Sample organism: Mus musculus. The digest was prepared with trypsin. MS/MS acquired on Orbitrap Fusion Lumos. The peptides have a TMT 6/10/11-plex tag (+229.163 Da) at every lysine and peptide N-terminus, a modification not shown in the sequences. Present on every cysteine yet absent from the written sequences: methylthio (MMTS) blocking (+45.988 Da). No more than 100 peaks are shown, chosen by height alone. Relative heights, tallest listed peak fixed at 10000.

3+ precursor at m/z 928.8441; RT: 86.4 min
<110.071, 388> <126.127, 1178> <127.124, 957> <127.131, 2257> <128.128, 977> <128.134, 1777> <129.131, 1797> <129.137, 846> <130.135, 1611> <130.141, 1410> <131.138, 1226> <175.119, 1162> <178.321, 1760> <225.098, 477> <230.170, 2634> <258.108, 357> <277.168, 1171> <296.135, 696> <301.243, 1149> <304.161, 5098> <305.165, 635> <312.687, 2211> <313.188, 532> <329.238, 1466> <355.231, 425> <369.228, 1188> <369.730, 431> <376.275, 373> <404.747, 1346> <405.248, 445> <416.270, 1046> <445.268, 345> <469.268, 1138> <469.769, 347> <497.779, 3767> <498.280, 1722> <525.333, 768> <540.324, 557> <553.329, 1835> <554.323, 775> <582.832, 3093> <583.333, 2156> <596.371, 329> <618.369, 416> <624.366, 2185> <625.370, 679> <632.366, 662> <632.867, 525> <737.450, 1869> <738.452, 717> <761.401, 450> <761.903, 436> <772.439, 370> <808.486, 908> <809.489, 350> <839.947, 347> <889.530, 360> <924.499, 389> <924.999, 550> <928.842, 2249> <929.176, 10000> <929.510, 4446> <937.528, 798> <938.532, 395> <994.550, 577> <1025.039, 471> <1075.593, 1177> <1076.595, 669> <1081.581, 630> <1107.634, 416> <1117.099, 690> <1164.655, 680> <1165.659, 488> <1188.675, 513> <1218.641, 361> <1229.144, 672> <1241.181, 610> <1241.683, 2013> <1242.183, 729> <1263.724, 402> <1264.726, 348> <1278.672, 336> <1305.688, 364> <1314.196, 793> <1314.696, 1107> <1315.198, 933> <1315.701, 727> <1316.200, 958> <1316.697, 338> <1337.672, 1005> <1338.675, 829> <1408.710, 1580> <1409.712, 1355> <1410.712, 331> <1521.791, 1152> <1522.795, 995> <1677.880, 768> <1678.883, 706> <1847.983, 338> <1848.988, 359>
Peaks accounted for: 175.119 [y1] | 304.161 [y2] | 889.530 [y5] | 445.268 [y5(2+)] | 1075.593 [y7] | 1188.675 [y8] | 1337.672 [y9] | 1408.710 [y10] | 1521.791 [y11] | 761.401 [y11(2+)] | 1677.880 [y13] | 1847.983 [y15] | 924.499 [y15(2+)] | 329.238 [b1] | 416.270 [b2] | 553.329 [b3] | 277.168 [b3(2+)] | 624.366 [b4] | 312.687 [b4(2+)] | 737.450 [b5] | 369.228 [b5(2+)] | 808.486 [b6] | 404.747 [b6(2+)] | 937.528 [b7] | 469.268 [b7(2+)] | 994.550 [b8] | 497.779 [b8(2+)] | 1107.634 [b9] | 554.323 [b9(2+)] | 1164.655 [b10] | 582.832 [b10(2+)] | 1263.724 [b11] | 632.366 [b11(2+)] | 1241.181 [b20(2+)] | 301.243 [a1] | 525.333 [a3] | 596.371 [a4] | 928.842 [precursor(3+)] | 225.098 [SH internal] | 258.108 [AEG internal] | 296.135 [SHA internal] | 110.071 [imm H] | 230.170 [cleaved tag] | 126.127 [reporter] | 127.124 [reporter] | 127.131 [reporter] | 128.128 [reporter] | 128.134 [reporter] | 129.131 [reporter] | 129.137 [reporter] | 130.135 [reporter] | 130.141 [reporter] | 131.138 [reporter] | 305.165 [y2 13C] | 313.188 [b4(2+) 13C] | 369.730 [b5(2+) 13C] | 405.248 [b6(2+) 13C] | 469.769 [b7(2+) 13C] | 498.280 [b8(2+) 13C] | 583.333 [b10(2+) 13C] | 625.370 [b4 13C] | 632.867 [b11(2+) 13C] | 738.452 [b5 13C] | 761.903 [y11(2+) 13C] | 809.489 [b6 13C] | 924.999 [y15(2+) 13C] | 938.532 [b7 13C] | 1076.595 [y7 13C] | 1165.659 [b10 13C] | 1264.726 [b11 13C] | 1338.675 [y9 13C] | 1409.712 [y10 13C] | 1410.712 [y10 13C2] | 1522.795 [y11 13C] | 1678.883 [y13 13C] | 1848.988 [y15 13C]
Candidate sequences: {"VSHALAEGLGVIACIGEKLDER": "99%"}
Modified residues: only the fixed ones
Error: +0.9 ppm
Cleavages seen: 18 of 21
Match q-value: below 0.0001
Protein match: Triosephosphate isomerase (Tpi1, P17751)
Protein positions: 114-135
Taxon: Mus musculus
Measured neutral mass: 2783.510 Da